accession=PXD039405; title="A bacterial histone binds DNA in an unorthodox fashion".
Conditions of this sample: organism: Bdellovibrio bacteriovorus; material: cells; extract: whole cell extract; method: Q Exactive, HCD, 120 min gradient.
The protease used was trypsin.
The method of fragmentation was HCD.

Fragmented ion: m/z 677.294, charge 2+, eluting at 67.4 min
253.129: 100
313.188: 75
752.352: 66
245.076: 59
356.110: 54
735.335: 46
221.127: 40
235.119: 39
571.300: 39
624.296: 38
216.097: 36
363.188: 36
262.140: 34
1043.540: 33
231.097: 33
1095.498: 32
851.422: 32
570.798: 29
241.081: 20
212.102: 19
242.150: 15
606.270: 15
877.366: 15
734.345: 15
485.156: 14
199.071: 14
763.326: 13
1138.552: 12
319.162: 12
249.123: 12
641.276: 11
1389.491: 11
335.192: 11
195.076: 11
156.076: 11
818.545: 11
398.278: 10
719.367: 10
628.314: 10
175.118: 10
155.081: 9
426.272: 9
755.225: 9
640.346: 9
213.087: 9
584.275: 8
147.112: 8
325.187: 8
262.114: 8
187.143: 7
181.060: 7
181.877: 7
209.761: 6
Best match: EEDEVQNFTDK (confident, 99%)
Modifications: none
Bonds covered: 7 of 10
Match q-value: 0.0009
Measured neutral mass: 1352.573 Da
Fragment ions:
mz,ion
752.35,y6
356.11,b3-H2O
735.34,y6-NH3
624.30,y5
363.19,y3
262.14,y2
231.10,a2
1095.50,y9
851.42,y7
241.08,b2-H2O
734.35,y6-H2O
485.16,b4-H2O
147.11,y1